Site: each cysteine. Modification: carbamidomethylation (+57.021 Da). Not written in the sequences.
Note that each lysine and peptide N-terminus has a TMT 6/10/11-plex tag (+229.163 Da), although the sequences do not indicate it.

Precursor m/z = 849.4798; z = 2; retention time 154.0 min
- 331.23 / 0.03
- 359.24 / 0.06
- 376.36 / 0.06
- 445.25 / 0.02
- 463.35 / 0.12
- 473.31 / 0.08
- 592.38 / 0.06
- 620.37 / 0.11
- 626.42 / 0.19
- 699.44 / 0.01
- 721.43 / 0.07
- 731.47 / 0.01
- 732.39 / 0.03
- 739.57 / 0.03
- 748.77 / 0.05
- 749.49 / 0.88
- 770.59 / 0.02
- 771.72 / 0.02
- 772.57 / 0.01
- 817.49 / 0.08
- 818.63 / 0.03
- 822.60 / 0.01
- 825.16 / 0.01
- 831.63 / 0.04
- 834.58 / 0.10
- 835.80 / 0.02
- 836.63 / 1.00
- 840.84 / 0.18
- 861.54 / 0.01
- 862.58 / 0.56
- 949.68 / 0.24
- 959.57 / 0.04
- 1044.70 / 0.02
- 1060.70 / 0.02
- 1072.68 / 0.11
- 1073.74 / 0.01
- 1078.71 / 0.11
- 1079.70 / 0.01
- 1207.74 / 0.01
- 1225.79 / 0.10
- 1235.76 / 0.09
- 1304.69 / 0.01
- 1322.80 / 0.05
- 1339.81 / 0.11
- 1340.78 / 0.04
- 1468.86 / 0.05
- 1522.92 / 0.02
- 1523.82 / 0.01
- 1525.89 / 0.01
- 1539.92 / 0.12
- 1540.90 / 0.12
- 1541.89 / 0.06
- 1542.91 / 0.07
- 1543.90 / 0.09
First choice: ENFEIPIYSK
Estimated probability: 99%
Modifications: only the fixed ones
Molecular formula: C74[13C]8H126N14[15N]2O22
Monoisotopic mass: 1696.9442 Da
Cleavages seen: 9 of 9
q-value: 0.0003
Source protein: Outer kinetochore KNL1 complex subunit KNL1 (KNL1, Q8NG31)
Protein's organism: Homo sapiens
Residues whose order the peaks leave open: none
Marked peaks:
m/z 331.23: a1
m/z 376.36: y1
m/z 445.25: a2
m/z 463.35: y2
m/z 473.31: b2
m/z 592.38: a3
m/z 620.37: b3
m/z 626.42: y3
m/z 731.47: b4-H2O
m/z 732.39: b4-NH3
m/z 739.57: y4
m/z 749.49: b4
m/z 834.58: a5
m/z 836.63: y5
m/z 840.84: parent-H2O++
m/z 862.58: b5
m/z 949.68: y6
m/z 959.57: b6
m/z 1060.70: y7-H2O
m/z 1072.68: b7
m/z 1073.74: b7 13C
m/z 1078.71: y7
m/z 1079.70: y7 13C
m/z 1225.79: y8
m/z 1235.76: b8
m/z 1339.81: y9
m/z 1340.78: y9 13C

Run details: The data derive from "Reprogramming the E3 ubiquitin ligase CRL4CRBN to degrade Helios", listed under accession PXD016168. Sample from Homo sapiens. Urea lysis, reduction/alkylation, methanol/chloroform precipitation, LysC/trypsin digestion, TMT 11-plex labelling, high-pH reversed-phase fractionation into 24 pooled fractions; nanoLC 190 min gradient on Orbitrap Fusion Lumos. Digestion: trypsin. Instrument = Orbitrap Fusion Lumos; fragmentation = CID. MS2 resolution: low (0.5 m/z tolerance).